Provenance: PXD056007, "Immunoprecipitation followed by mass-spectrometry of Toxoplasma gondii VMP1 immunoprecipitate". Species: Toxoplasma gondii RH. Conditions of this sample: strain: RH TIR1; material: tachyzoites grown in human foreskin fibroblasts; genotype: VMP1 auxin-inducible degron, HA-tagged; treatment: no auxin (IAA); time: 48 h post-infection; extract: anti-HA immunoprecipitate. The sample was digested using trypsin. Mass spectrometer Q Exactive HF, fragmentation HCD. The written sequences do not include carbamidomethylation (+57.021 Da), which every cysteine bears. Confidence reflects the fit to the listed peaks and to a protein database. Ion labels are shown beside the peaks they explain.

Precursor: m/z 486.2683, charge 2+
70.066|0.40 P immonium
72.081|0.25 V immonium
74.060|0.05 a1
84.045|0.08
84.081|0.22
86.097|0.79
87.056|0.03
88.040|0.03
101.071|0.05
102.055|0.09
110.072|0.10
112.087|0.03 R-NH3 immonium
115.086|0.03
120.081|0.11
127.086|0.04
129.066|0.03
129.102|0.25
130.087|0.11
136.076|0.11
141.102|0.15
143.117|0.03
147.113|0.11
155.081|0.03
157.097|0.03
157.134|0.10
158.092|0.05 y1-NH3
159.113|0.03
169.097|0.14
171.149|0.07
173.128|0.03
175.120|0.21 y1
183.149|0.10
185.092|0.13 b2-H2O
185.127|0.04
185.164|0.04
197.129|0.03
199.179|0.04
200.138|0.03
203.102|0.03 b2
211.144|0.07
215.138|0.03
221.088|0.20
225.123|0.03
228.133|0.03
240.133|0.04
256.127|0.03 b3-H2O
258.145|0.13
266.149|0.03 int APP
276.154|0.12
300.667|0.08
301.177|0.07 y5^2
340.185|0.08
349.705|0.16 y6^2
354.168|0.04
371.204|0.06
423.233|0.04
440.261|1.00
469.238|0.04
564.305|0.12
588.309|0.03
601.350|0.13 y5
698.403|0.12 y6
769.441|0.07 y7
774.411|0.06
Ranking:
* TTAPPVMVR [90%]
PTMs: none
Molecular formula: C42H74N12O12S
Backbone bonds with an ion: 4 of 8
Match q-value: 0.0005